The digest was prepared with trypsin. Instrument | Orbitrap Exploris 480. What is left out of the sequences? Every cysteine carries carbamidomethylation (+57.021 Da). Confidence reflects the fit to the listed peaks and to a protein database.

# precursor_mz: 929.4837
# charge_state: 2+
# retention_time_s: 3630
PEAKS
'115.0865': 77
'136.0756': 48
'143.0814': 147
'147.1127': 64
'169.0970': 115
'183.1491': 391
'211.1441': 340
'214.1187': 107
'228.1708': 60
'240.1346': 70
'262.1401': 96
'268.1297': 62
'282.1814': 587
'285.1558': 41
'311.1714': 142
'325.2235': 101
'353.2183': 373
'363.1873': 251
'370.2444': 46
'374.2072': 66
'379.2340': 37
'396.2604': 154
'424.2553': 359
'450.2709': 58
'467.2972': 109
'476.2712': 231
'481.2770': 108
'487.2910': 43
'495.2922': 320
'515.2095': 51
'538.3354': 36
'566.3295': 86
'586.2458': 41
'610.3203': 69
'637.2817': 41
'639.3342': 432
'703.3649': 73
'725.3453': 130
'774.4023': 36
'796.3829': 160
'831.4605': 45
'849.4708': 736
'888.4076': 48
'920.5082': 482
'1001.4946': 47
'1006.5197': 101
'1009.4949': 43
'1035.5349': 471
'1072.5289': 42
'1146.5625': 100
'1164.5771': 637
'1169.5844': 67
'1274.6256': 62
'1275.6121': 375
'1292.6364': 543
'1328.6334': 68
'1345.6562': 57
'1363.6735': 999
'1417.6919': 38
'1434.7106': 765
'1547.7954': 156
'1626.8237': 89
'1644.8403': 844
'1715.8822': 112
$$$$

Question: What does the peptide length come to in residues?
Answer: Peptide length = 18 residues.

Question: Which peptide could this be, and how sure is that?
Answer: AAAPLAAQEDAPIYLTDK - near certain

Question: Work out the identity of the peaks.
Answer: y12 1363.6735, y15 1644.8403, y13 1434.7106, y7 849.4708, y10 1164.5771, internal APL 282.1814, y11 1292.6364, y8 920.5082, y9 1035.5349, y5 639.3342, internal PL-CO 183.1491, y11-NH3 1275.6121, internal AAPL 353.2183, b5 424.2553, internal PL 211.1441, b6 495.2922, y3 363.1873, y4 476.2712, y14 1547.7954, a5 396.2604, b2 143.0814, b4 311.1714, internal AP 169.0970, y16 1715.8822, a6 467.2972, internal PLAAQ 481.2770, b3 214.1187, y10-H2O 1146.5625, y2 262.1401, y15-H2O 1626.8237, b7 566.3295, a2 115.0865, internal PIYLTD 703.3649, internal AAP 240.1346, internal PLAAQE 610.3203, internal PIY 374.2072, y1 147.1127, y11-H2O 1274.6256, y12-H2O 1345.6562, Y immonium 136.0756, y7-H2O 831.4605, internal PIYL 487.2910, b11 1009.4949, y13-NH3 1417.6919, a7 538.3354, y14^2 774.4023

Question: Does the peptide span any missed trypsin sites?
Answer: Missed sites: 0.

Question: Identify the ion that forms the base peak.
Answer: Peak at m/z 1363.6735, assigned y12: the last 12 residues (AQEDAPIYLTDK), charge 1+.

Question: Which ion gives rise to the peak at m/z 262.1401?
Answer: m/z 262.1401 is assigned as y2, that is, the last 2 residues (DK), charge 1+.

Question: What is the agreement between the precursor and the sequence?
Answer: Calc. m/z 929.4833, error +0.5 ppm.